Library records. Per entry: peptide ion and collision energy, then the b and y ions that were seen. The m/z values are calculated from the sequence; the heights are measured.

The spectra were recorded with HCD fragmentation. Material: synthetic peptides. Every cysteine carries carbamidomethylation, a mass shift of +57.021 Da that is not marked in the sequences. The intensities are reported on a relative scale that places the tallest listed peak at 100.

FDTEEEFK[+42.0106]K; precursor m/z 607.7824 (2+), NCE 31
147.113 [21] <y1>
263.103 [79] <b2>
317.218 [47] <y2>
364.150 [13] <b3>
464.287 [43] <y3>
476.735 [5] <y7^2>
493.193 [3] <b4>
593.329 [37] <y4>
622.235 [1] <b5>
722.372 [84] <y5>
751.278 [4] <b6>
851.415 [47] <y6>
952.462 [100] <y7>
1067.489 [52] <y8>

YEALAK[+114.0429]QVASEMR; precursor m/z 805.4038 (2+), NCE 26
175.119 [18] <y1>
293.113 [30] <b2>
306.159 [17] <y2>
364.150 [71] <b3>
435.202 [13] <y3>
477.234 [16] <b4>
522.234 [44] <y4>
531.772 [10] <y8^2>
548.271 [20] <b5>
593.271 [52] <y5>
623.832 [25] <y10^2>
659.351 [100] <y11^2>
692.340 [36] <y6>
790.409 [31] <b6>
820.398 [91] <y7>
918.468 [21] <b7>
1017.536 [24] <b8>
1062.536 [77] <y8>
1088.573 [30] <b9>
1133.573 [90] <y9>
1246.657 [21] <y10>
1317.694 [18] <y11>
1435.689 [12] <b12>

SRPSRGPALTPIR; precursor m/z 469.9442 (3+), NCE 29
175.119 [43] <y1>
244.140 [12] <b2>
292.667 [23] <b5^2>
321.178 [4] <b6^2>
385.256 [18] <y3>
486.303 [16] <y4>
512.288 [28] <b10^2>
560.815 [6] <b11^2>
582.846 [100] <y11^2>
599.388 [11] <y5>
617.357 [35] <b12^2>
824.499 [11] <y8>

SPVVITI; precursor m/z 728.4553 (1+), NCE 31
185.092 [12] <b2>
233.150 [12] <y2>
284.160 [96] <b3>
383.229 [100] <b4>
496.313 [25] <b5>
597.361 [5] <b6>

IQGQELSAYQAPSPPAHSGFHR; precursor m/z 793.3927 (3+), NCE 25
175.119 [5] <y1>
242.150 [32] <b2>
299.171 [5] <b3>
427.230 [2] <b4>
503.254 [17] <y9^2>
556.273 [7] <b5>
595.297 [22] <y11^2>
630.815 [7] <y12^2>
669.357 [2] <b6>
694.845 [5] <y13^2>
740.359 [2] <y6>
776.376 [12] <y14^2>
811.895 [10] <y15^2>
855.411 [27] <y16^2>
908.449 [5] <y8>
911.953 [24] <y17^2>
976.474 [20] <y18^2>
1005.501 [5] <y9>
1040.503 [2] <y19^2>
1069.014 [100] <y20^2>
1133.043 [2] <y21^2>
1189.586 [17] <y11>
1260.623 [2] <y12>

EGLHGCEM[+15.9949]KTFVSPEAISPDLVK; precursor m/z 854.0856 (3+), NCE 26
147.113 [13] <y1>
246.181 [7] <y2>
359.265 [7] <y3>
437.214 [13] <b4>
534.800 [47] <y10^2>
571.345 [20] <y5>
578.316 [13] <y11^2>
580.247 [20] <b10^2>
653.781 [20] <b11^2>
658.377 [27] <y6>
703.316 [33] <b12^2>
746.832 [40] <b13^2>
771.461 [13] <y7>
842.498 [13] <y8>
859.879 [7] <b15^2>
895.398 [13] <b16^2>
930.344 [13] <b8>
951.940 [13] <b17^2>
971.541 [13] <y9>
995.456 [13] <b18^2>
1062.521 [13] <y19^2>
1068.594 [100] <y10>
1155.626 [80] <y11>
1254.694 [20] <y12>
1492.656 [13] <b13>

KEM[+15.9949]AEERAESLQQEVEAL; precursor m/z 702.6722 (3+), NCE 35
132.102 [88] <y1>
203.139 [56] <y2>
258.145 [9] <b2>
332.182 [4] <y3>
545.745 [10] <b9^2>
589.261 [34] <b10^2>
605.260 [6] <b5>
645.803 [70] <b11^2>
709.833 [100] <b12^2>
773.862 [72] <b13^2>
838.383 [97] <b14^2>
887.917 [18] <b15^2>
952.439 [12] <b16^2>
1090.483 [8] <b9>
1290.599 [9] <b11>

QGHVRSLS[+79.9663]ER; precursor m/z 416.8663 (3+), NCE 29
175.119 [100] <y1>
304.162 [82] <y2>
414.192 [17] <y6^2>
463.726 [28] <y7^2>
471.160 [8] <y3>
560.767 [12] <y9^2>

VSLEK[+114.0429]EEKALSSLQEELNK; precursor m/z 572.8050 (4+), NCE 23
147.113 [5] <y1>
187.108 [6] <b2>
261.156 [10] <y2>
316.666 [4] <y5^2>
374.240 [13] <y3>
380.695 [27] <y6^2>
429.234 [6] <b4>
437.237 [8] <y7^2>
443.573 [1] <b11^3>
472.584 [1] <b12^3>
503.282 [25] <y4>
510.279 [8] <b13^3>
529.280 [2] <b8^2>
552.965 [15] <b14^3>
564.798 [5] <b9^2>
595.979 [4] <b15^3>
621.340 [18] <b10^2>
632.325 [100] <y5>
638.993 [2] <b16^3>
664.856 [15] <b11^2>
671.372 [3] <b5>
680.378 [1] <y12^2>
701.371 [4] <y17^3>
708.372 [100] <b12^2>
730.381 [3] <y18^3>
760.384 [77] <y6>
764.914 [40] <b13^2>
800.415 [3] <b6>
828.944 [14] <b14^2>
873.468 [2] <y7>
893.465 [4] <b15^2>
929.457 [2] <b7>
957.986 [5] <b16^2>
1057.552 [1] <b8>
1231.653 [1] <y11>

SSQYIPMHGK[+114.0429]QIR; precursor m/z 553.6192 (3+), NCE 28
175.071 [7] <b2>
175.119 [3] <y1>
303.130 [3] <b3>
426.744 [8] <y6^2>
466.193 [4] <b4>
492.264 [3] <y7^2>
540.790 [100] <y8^2>
597.332 [29] <y9^2>
678.864 [31] <y10^2>
715.421 [6] <y5>
742.893 [11] <y11^2>
786.409 [2] <y12^2>
852.480 [4] <y6>
983.520 [1] <y7>
1080.573 [12] <y8>

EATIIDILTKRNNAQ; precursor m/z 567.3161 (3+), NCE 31
201.087 [7] <b2>
302.135 [3] <b3>
365.701 [4] <y6^2>
416.225 [9] <y7^2>
472.767 [17] <y8^2>
529.309 [22] <y9^2>
586.823 [60] <y10^2>
602.300 [15] <y5>
643.365 [100] <y11^2>
699.907 [18] <y12^2>
730.395 [8] <y6>
741.917 [1] <b13^2>
750.431 [19] <y13^2>
785.949 [3] <y14^2>
831.443 [16] <y7>
944.527 [8] <y8>
1057.611 [1] <y9>
1172.638 [2] <y10>

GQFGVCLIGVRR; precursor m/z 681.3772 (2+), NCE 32
175.119 [78] <y1>
186.087 [100] <b2>
331.220 [6] <y2>
333.156 [14] <b3>
357.243 [2] <y6^2>
390.177 [19] <b4>
430.288 [2] <y3>
437.258 [15] <y7^2>
486.792 [8] <y8^2>
487.310 [18] <y4>
489.246 [10] <b5>
515.303 [26] <y9^2>
588.837 [58] <y10^2>
594.321 [2] <b11^2>
600.394 [13] <y5>
649.276 [4] <b6>
652.866 [10] <y11^2>
713.478 [11] <y6>
762.360 [5] <b7>
873.509 [31] <y7>
875.444 [4] <b8>
972.577 [4] <y8>
1029.599 [13] <y9>
1176.667 [9] <y10>
1187.635 [23] <b11>

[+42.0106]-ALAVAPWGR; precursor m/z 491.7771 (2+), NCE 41
175.119 [25] <y1>
227.139 [100] <b2>
232.140 [6] <y2>
258.140 [16] <y4^2>
298.176 [54] <b3>
397.245 [5] <b4>
418.220 [6] <y3>
515.273 [59] <y4>
586.310 [56] <y5>
685.378 [48] <y6>
756.415 [31] <y7>